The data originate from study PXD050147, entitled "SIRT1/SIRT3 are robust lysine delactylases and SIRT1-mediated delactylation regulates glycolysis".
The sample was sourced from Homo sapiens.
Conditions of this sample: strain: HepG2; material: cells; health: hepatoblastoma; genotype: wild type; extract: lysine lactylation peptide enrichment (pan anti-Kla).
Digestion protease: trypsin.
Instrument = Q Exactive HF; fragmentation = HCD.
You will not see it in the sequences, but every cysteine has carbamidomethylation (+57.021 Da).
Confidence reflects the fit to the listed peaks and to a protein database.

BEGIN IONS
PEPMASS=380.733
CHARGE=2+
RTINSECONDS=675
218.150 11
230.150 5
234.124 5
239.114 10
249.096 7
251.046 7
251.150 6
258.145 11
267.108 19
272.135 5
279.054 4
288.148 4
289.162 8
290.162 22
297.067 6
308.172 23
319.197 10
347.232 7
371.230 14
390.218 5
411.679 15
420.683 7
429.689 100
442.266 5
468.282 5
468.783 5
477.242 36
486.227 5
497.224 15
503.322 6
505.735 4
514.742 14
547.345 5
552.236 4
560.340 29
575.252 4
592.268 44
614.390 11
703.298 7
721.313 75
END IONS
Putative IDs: {"K[Lactyl]GLATAK": "75%", "anything else": "25%"}
Neutral mass: 759.451 Da
Fragment assignments: y2 at 218.150, a2 at 230.150, b2 at 258.145, y3 at 319.197, b3 at 371.230, b4 at 442.266, y5 at 503.322, y6 at 560.340